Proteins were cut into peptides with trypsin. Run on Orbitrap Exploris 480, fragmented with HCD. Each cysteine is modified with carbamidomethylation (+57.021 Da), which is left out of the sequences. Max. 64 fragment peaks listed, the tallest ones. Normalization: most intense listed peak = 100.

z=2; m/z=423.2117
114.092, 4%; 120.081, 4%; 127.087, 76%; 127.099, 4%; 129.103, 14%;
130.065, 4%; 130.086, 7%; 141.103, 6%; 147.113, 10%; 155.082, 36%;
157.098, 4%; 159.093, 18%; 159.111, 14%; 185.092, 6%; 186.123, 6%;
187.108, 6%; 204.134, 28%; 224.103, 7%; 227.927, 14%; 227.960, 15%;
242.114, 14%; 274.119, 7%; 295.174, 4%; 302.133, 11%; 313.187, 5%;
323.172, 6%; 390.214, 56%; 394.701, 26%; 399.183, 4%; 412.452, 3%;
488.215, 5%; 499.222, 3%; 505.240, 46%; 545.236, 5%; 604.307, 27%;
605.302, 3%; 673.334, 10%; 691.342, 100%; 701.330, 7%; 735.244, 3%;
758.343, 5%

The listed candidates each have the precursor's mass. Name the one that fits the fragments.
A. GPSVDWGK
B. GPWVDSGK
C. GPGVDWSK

Answer: A

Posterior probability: 0.99
Ion assignments:
mz,ion
127.087,a2
129.103,y1-H2O
130.086,y1-NH3
147.113,y1
155.082,b2
157.098,PS-CO internal
159.093,Imm-W
185.092,PS internal
186.123,y2-H2O
187.108,y2-NH3
204.134,y2
224.103,b3-H2O
242.114,b3
302.133,SVD internal
323.172,b4-H2O
390.214,y3
394.701,y7 2+
488.215,y4-NH3
505.240,y4
604.307,y5
673.334,y6-H2O
691.342,y6